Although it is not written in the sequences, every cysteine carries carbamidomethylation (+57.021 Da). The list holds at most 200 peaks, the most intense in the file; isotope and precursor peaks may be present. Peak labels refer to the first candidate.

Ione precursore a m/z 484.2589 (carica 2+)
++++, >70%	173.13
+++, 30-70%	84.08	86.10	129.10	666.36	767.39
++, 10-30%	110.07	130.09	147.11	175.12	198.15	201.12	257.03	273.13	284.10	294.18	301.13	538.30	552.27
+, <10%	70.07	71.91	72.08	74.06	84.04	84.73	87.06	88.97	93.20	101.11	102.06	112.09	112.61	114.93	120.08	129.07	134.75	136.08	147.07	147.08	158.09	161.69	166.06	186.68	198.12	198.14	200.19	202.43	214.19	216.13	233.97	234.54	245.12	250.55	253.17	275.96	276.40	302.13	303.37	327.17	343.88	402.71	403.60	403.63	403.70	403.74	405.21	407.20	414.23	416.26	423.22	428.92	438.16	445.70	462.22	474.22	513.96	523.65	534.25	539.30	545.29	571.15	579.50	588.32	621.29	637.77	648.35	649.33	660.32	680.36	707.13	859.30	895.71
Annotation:
- y1 +K, 147.11
- y2 +F, 294.18
- y3 +E, 423.22
- y4 +E, 552.27
- y5 +K, 680.36
- y6 +S, 767.39
- b2 +SL, 201.12
- b5 +SKE, 545.29
- y1-H2O, 129.10
- y1-NH3, 130.09
- y3-H2O, 405.21
- y4-H2O, 534.25
- a2, 173.13
- internal SKEE, 474.22
- immonium E-H2O, 84.04
- immonium K-NH3, 84.08
- immonium L/I, 86.10
- immonium K, 101.11
- immonium E, 102.06
- immonium F, 120.08
Possible peptides:
1. SLSKEEFK: 0.99
Modified residues: none
Formula: C43H70N10O15
Error: +1.1 ppm
Share of listed intensity explained: 52%
Cleavages seen: 6 of 7
Protein match: Calcyphosine/tpp, putative (C4Q2F2)
Position in protein: 58-65
Protein's organism: Schistosoma mansoni
Order not shown by the fragments: S1-L2

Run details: Sampled organism(s): Schistosoma mansoni. The sample: material: esophageal fragment of adult worm; time: adult, 45 days after mouse infection. Peptides were produced with trypsin as the protease. For these measurements the instrument was Q Exactive HF.